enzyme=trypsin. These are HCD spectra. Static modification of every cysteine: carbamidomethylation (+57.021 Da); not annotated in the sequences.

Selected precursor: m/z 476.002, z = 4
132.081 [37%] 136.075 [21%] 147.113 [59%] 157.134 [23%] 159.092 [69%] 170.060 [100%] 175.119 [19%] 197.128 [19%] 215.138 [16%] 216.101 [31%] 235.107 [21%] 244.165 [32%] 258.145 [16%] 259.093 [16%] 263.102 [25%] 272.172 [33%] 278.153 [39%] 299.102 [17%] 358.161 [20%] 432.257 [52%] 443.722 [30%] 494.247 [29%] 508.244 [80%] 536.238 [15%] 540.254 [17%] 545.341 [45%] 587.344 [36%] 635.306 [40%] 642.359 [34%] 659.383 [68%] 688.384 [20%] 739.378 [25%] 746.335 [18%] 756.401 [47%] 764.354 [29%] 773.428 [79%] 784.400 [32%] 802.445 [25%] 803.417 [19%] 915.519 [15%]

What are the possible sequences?
1) RRDELSEEINNLREK	confident, 99%

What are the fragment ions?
{"y1": 147.11, "y3": 432.26, "y4": 545.34, "y5": 659.38, "y6": 773.43, "b7++": 443.72, "b8++": 508.24, "y2-H2O": 258.15, "y5-NH3": 642.36, "y6-NH3": 756.40, "b4-NH3": 540.25, "b6-H2O": 739.38, "internal EE": 259.09, "internal DEL": 358.16}